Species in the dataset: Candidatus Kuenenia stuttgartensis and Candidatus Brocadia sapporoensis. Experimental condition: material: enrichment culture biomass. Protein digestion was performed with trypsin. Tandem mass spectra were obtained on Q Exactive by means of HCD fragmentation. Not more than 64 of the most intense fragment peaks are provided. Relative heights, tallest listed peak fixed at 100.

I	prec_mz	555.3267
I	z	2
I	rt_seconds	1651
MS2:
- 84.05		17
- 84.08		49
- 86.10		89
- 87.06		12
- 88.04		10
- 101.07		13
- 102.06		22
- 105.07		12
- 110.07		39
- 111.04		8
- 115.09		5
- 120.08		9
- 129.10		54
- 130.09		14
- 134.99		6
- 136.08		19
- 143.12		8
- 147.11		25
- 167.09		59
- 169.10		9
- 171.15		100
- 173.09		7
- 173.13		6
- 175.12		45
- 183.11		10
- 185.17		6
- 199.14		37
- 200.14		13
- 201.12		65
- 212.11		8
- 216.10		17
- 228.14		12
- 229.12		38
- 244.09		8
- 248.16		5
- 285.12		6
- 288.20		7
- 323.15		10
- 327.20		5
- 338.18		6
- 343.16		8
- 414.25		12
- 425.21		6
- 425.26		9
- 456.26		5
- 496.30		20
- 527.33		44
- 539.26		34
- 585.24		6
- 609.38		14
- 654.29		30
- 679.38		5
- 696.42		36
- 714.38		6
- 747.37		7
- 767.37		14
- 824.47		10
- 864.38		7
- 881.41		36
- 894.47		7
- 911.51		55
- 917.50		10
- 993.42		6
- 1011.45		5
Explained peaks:
immonium Q-NH3 84.05
immonium L/I 86.10
immonium Q 101.07
immonium H 110.07
a2 171.15
y1 175.12
b2 199.14
y2 288.20
y3 425.26
y8²⁺ 456.26
y4 496.30
y5 609.38
y6-NH3 679.38
y6 696.42
y7 824.47
y8 911.51
Candidate: VVSQSLAHLR
Posterior probability: 0.99
Matched intensity: 39%; Source protein: Aspartate--tRNA(Asp/Asn) ligase (aspS, Q1PXT3); Protein positions: 403-412; Measured neutral mass: 1108.639 Da; Stretches of unproven order: none